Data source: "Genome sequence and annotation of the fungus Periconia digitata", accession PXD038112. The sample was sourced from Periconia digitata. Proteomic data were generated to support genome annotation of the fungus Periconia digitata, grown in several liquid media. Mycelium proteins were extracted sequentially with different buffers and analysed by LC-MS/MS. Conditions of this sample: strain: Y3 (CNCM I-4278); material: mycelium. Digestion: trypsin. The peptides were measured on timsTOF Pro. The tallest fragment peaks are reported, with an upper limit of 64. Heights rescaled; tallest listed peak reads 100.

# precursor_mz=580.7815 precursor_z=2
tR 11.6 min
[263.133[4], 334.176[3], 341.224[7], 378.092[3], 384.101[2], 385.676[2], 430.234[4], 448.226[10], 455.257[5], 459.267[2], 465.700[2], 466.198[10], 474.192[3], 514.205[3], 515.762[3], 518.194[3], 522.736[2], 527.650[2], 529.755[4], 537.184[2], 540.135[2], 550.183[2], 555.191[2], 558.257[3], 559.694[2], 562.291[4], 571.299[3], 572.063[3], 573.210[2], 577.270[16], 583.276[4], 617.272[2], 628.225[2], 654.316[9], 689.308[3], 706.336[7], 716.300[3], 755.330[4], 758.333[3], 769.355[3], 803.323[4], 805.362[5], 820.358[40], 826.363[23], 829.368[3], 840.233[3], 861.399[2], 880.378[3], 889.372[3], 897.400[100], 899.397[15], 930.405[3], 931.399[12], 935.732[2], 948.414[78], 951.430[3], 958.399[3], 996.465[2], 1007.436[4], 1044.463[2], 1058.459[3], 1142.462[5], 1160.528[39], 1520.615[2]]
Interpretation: LVQNEEAAMR, 0.99
Formula: C47H81N15O17S
Calculated monoisotopic mass: 1159.5656 Da
Mass error: -14.7 ppm
Matched intensity: 35%
Backbone bonds with an ion: 5 of 9
Source protein: Uncharacterized protein (PDIGIT_LOCUS8572, A0A9W4UGG6)
Residues: 619-628
Organism: Periconia digitata
Neutral mass: 1159.548 Da
Fragment ions:
* 448.226 = y4
* 455.257 = b4
* 465.700 = y8-H2O++
* 466.198 = y8-NH3++
* 577.270 = y5
* 803.323 = y7-NH3
* 820.358 = y7
* 930.405 = y8-H2O
* 931.399 = y8-NH3
* 948.414 = y8